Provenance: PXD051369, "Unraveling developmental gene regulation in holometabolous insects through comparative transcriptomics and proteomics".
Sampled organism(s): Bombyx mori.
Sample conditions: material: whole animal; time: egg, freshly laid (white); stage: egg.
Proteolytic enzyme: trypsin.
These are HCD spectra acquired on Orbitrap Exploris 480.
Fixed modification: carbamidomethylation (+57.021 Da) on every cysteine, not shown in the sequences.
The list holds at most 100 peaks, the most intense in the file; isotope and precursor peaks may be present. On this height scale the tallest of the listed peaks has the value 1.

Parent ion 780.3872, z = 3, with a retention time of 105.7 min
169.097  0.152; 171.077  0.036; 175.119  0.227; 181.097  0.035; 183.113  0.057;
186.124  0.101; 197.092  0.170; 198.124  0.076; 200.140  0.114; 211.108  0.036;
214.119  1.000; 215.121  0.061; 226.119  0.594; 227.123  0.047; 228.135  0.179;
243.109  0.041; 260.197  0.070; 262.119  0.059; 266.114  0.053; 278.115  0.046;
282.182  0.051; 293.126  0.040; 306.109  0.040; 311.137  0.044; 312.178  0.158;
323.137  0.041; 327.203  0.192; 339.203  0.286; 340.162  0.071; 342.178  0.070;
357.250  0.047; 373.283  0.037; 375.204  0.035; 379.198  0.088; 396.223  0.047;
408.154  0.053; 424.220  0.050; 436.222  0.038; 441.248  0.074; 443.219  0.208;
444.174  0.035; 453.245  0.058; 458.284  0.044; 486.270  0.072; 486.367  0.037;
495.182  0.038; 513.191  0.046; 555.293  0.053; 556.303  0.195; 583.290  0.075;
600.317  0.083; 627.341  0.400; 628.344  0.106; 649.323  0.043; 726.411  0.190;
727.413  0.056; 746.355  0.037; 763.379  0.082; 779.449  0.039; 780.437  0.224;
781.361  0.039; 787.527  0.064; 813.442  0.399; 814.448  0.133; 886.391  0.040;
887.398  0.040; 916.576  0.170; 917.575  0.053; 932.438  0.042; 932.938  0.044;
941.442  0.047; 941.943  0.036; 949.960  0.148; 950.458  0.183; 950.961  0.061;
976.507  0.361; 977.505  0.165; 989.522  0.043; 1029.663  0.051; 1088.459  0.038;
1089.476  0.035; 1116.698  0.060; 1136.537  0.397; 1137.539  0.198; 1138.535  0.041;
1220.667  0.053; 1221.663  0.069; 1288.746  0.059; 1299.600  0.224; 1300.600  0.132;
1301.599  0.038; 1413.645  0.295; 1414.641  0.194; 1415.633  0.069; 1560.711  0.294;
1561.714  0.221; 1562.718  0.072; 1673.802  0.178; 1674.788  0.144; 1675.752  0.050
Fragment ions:
* 175.119 = y(1)
* 312.178 = y(2)
* 443.219 = y(3)
* 556.303 = y(4)
* 627.341 = y(5)
* 726.411 = y(6)
* 813.442 = y(7)
* 976.507 = y(8)
* 1136.537 = y(9)
* 1299.600 = y(10)
* 1413.645 = y(11)
* 1560.711 = y(12)
* 1673.802 = y(13)
* 949.960 = y(15)++
* 214.119 = b(2)
* 327.203 = b(3)
* 441.248 = b(4)
* 941.442 = y(15)-NH3++
* 197.092 = b(2)-NH3
* 424.220 = b(4)-NH3
* 186.124 = a(2)
* 198.124 = int. PQ-CO
* 200.140 = int. NL-CO
* 226.119 = int. PQ
* 228.135 = int. NL
* 262.119 = int. FN
* 278.115 = int. NY
* 339.203 = int. PQL
* 340.162 = int. NPQ
* 342.178 = int. NLN
* 375.204 = int. LFN
* 453.245 = int. LNPQ
* 486.270 = int. PQLF
* 600.317 = int. PQLFN
* 763.379 = int. PQLFNY
* 215.121 = b(2) M+1
* 227.123 = int. PQ M+1
* 628.344 = y(5) M+1
* 727.413 = y(6) M+1
* 814.448 = y(7) M+1
* 941.943 = y(15)-NH3++ M+1
* 950.458 = y(15)++ M+1
* 950.961 = y(15)++ M+2
* 977.505 = y(8) M+1
* 1137.539 = y(9) M+1
* 1138.535 = y(9) M+2
* 1300.600 = y(10) M+1
* 1301.599 = y(10) M+2
* 1414.641 = y(11) M+1
* 1415.633 = y(11) M+2
* 1561.714 = y(12) M+1
* 1562.718 = y(12) M+2
Suggested sequence: VNLNPQLFNYCYSVALMHR
Assignment confidence: 0.99
Modifications: only the fixed ones; Theoretical neutral mass: 2338.1351 Da; Precursor mass error: +2.0 ppm; Explained intensity: 76%; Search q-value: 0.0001; Stretches of unproven order: V1-N2, P5-Q6